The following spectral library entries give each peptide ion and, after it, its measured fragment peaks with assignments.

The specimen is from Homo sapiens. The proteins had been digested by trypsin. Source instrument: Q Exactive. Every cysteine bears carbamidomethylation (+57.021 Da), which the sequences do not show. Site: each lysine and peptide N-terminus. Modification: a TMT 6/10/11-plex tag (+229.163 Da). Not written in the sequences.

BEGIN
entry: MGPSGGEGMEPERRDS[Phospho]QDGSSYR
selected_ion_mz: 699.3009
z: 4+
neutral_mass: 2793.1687
Peak m/z|height|Annotation
112.09|1258|imm(R-NH3)
113.07|1449|
115.09|976|
116.07|837|
136.08|3859|imm(Y)
155.08|713|int(GP)
158.09|1924|y1-NH3
161.07|859|int(GM-CO)
175.12|5624|y1
176.16|792|
187.07|1401|int(GE)
188.16|893|
189.07|838|int(GM)
206.09|714|
223.11|1125|
224.10|768|
230.17|6381|tag ion
292.66|2373|
321.17|1139|
333.22|1981|a1
361.21|3650|b1
418.23|9130|b2
425.21|772|y3
436.87|929|
461.28|1389|
512.24|1222|y4
551.26|815|y5-H2O
569.27|9999|y5
574.32|1055|a4
581.95|1326|
584.31|1045|b4-H2O
600.31|1175|
602.32|2246|b4
605.95|1333|b15 3+
617.94|765|
628.95|867|
634.34|1712|
637.31|726|
640.35|1704|
646.29|798|
649.26|748|
659.34|2519|b5
674.81|1617|parent-H3PO4 4+
675.06|2312|parent-H3PO4 4+ iso1
679.56|1142|
684.30|1211|y6
688.37|1103|a6
710.32|917|
716.36|4685|b6
746.84|770|
750.83|871|
759.34|2380|
768.35|993|
779.34|706|
812.34|984|
817.41|1616|a7
845.40|2561|b7
881.37|3535|
899.39|757|
902.42|4958|b8
980.48|969|
996.40|848|y9-H3PO4
1033.47|957|b9
1162.50|1047|b10
END
Certainty: secure

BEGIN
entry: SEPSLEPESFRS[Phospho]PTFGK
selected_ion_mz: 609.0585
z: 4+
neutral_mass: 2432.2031
Peak m/z|height|Annotation
120.08|2590|imm(F)
167.08|363|
175.16|349|
176.16|567|
181.10|432|int(PT-H2O)
188.16|565|
198.13|388|
199.11|2339|int(PT)
207.11|420|
209.09|548|int(EP-H2O)
227.10|1409|int(EP)
230.17|5034|tag ion
289.21|617|a1
306.66|433|
314.13|736|int(EPS)
317.20|2174|b1
343.67|312|
376.27|1360|y1
418.25|2539|a2
428.23|534|b2-H2O
433.30|4157|y2
446.24|8539|b2
460.23|748|
543.30|1599|b3
575.83|438|y8-H3PO4 2+
580.36|2524|y3
589.27|725|
600.32|505|
602.33|3840|a4
610.83|359|
612.32|7421|b4-H2O
617.30|659|int(PESFR)
619.35|2428|y9-H3PO4 2+
628.35|1505|
630.33|9999|b4
658.33|349|
668.34|527|y9 2+
674.86|1030|
681.41|760|y4
683.87|1797|y10-H3PO4 2+
686.32|1583|
692.87|712|
697.41|483|
697.87|903|
715.42|4157|a5
723.39|742|
725.40|602|b5-H2O
732.39|3808|y11-H3PO4 2+
741.40|2785|
743.41|3659|b5
760.45|310|y5-H2O
778.46|3940|y5
787.91|409|
796.92|424|y12-H3PO4 2+
844.46|1041|a6
847.48|914|y6-H3PO4
865.49|491|
872.45|1943|b6
1080.56|324|
1209.60|397|
1289.64|460|
1305.66|481|
1306.66|915|
1324.67|712|
END
Certainty: probable
Also possible: SEPSLEPES[Phospho]FRSPTFGK (outside chance)

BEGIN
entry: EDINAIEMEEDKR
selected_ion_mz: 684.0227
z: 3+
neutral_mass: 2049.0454
Peak m/z|height|Annotation
112.09|760|imm(R-NH3)
116.07|830|
136.08|1014|
139.09|731|
155.08|717|
158.09|1382|y1-NH3
167.08|1430|
169.06|675|
175.12|4126|y1
176.16|1095|
188.16|1674|
196.11|2609|
201.12|771|
224.10|1645|
228.13|601|
230.17|9999|tag ion
241.08|629|
259.14|828|
266.69|5777|y2 2+
307.14|756|
315.26|1124|
331.22|1367|a1
343.25|3095|
359.03|792|
359.21|1385|b1
360.28|771|
374.25|973|
375.25|1775|
376.27|1854|
412.27|882|
439.23|635|
472.34|637|
473.33|1328|
474.24|6647|b2
475.29|803|
503.28|3379|
515.35|1045|y2-NH3
518.77|993|y6 2+
526.32|635|
530.35|645|
532.38|3123|y2
587.32|2440|b3
589.33|2408|
597.30|1980|
617.33|9512|
701.36|5725|b4
702.42|1857|
730.41|3008|
741.35|4594|
744.41|1302|a5
772.40|5017|b5
831.46|699|
838.40|1354|
859.45|2560|
885.49|1241|b6
946.46|863|
946.97|1569|
964.45|1705|
988.49|858|
1014.53|1572|b7
1036.53|834|y6
1093.49|1248|
1165.57|1252|y7
1222.53|688|
END
Certainty: secure

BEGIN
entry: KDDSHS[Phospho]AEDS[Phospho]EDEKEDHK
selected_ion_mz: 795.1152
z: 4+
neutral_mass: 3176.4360
Peak m/z|height|Annotation
110.07|2099|imm(H)
157.13|927|
158.13|1477|
158.14|1772|
175.16|1526|
176.16|1702|
179.09|797|
188.16|1318|
225.10|868|int(SH)
230.17|9999|tag ion
247.20|770|
248.18|4810|
351.73|2149|b2 2+
373.25|1278|
376.27|4233|y1
409.24|8740|b3 2+
452.76|2350|b4 2+
498.29|980|
507.29|4455|
513.33|9321|y2
521.29|1908|b5 2+
555.80|3243|b6-H3PO4 2+
557.83|881|y5 2+
564.80|722|
577.32|1528|
587.43|816|b1
591.32|1538|b7-H3PO4 2+
613.35|1390|y6-H2O 2+
622.36|2562|y6 2+
628.36|1388|y3
655.84|1365|b8-H3PO4 2+
660.36|1480|
679.87|844|y7 2+
702.45|1565|b2
713.35|2104|b9-H3PO4 2+
731.37|968|int(EDEK)
741.40|1450|
741.88|1154|
742.13|909|
746.13|3379|
746.37|3845|
747.41|738|
750.63|3176|
750.88|3457|
755.38|738|
757.41|1165|y4
770.87|672|
771.12|713|
778.90|1626|y9-H3PO4 2+
817.48|3705|b3
818.89|739|
829.73|874|
834.50|663|
836.41|709|y10-H3PO4 2+
869.90|814|
904.51|717|b4
936.12|1805|
941.79|1501|
971.47|1446|
979.97|981|
1092.52|766|
1156.52|1000|
1325.11|627|
1334.13|768|
END
Certainty: secure